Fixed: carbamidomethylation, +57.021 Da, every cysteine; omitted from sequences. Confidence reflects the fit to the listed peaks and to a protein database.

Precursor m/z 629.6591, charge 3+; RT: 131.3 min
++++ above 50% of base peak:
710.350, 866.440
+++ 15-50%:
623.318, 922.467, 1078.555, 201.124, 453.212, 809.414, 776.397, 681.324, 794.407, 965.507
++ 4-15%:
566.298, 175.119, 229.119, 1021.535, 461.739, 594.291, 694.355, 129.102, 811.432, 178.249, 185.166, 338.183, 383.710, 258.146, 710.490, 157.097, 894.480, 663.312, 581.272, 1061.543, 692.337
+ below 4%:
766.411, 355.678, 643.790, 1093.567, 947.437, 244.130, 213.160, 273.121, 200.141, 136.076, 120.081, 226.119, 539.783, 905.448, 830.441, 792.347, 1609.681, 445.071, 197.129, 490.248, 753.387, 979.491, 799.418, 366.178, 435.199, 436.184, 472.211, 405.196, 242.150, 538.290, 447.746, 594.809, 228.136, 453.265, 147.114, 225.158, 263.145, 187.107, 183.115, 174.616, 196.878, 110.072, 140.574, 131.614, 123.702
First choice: DLIDHSIQVGVSGLYDR, probability 99%
Formula: C82H131N23O28; Calculated mass: 1885.9534 Da; Explained intensity: 83%; Backbone bonds with an ion: 13 of 16; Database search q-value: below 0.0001; Protein match: Uncharacterized protein C05D11.1 (C05D11.1, P48053); Position in protein: 608-624
Assigned peaks:
immonium H: 110.072
internal VG-CO: 129.102
immonium Y: 136.076
internal VG: 157.097
y1: 175.119
internal VS: 187.107
internal QV-CO: 200.141
a2: 201.124
internal GVS-H2O: 226.119
internal QV: 228.136
b2: 229.119
internal IQ: 242.150
internal GVS: 244.130
internal SGL: 258.146
y2-NH3: 273.121
internal HSI: 338.183
y6²⁺: 355.678
internal IDH: 366.178
y3-H2O: 435.199
y3-NH3: 436.184
y3: 453.212
b8²⁺: 461.739
b10²⁺: 539.783
y4: 566.298
b5: 594.291
y5: 623.318
b6-H2O: 663.312
b6: 681.324
y6-H2O: 692.337
y6: 710.350
a7: 766.411
b7-H2O: 776.397
b7: 794.407
b15²⁺: 799.418
y7: 809.414
y8: 866.440
b8-NH3: 905.448
b8: 922.467
y9: 965.507
b9: 1021.535
b10: 1078.555
y10: 1093.567

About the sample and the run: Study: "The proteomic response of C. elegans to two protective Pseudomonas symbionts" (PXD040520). The sample analysed here came from Caenorhabditis elegans. Experimental condition: material: whole body; genotype: wild type; treatment: Pseudomonas lurida MYb11; time: 12 h post L4 (young adult); medium: peptone-free medium plates. Proteins were subjected to digestion with trypsin. How were the spectra acquired? On Orbitrap Fusion Lumos, using HCD.